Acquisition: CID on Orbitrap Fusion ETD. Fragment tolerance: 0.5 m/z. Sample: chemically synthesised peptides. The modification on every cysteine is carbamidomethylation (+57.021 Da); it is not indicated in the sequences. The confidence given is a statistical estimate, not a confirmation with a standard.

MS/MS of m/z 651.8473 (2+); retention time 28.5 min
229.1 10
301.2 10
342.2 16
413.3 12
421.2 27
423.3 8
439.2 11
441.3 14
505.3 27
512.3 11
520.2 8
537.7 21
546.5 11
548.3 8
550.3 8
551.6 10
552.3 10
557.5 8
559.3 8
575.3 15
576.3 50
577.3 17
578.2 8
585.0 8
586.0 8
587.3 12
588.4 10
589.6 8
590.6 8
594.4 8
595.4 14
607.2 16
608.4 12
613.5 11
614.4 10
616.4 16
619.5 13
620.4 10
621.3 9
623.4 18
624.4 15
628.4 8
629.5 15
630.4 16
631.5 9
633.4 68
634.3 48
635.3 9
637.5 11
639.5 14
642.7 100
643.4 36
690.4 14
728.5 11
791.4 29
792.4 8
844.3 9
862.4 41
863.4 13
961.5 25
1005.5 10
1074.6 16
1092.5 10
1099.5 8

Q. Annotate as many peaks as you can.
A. b(2) 229.1 | b(3) 342.2 | a(4) 413.3 | b(4)-H2O 423.3 | b(4) 441.3 | b(5) 512.3 | y(12)^2 537.7 | y(7) 575.3 | b(6)-H2O 595.4 | b(6) 613.5 | precursor-H2O^2 642.7 | y(8) 690.4 | b(7) 728.5 | y(9) 791.4 | y(9) iso1 792.4 | y(10) 862.4 | y(10) iso1 863.4 | y(11) 961.5 | y(12) 1074.6 | b(12) 1099.5

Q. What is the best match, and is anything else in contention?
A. VEIVATDGGGLSGK
Estimated probability: 99%

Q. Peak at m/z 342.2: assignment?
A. The ion at m/z 342.2 is b(3), corresponding to the first 3 residues (VEI), charge 1+.

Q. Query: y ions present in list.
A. y7, y8, y9, y10, y11 and y12.

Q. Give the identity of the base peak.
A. m/z 642.7 is identified as precursor-H2O^2, representing the whole peptide after loss of water.

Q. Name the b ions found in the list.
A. b2, b3, b4, b5, b6, b7 and b12.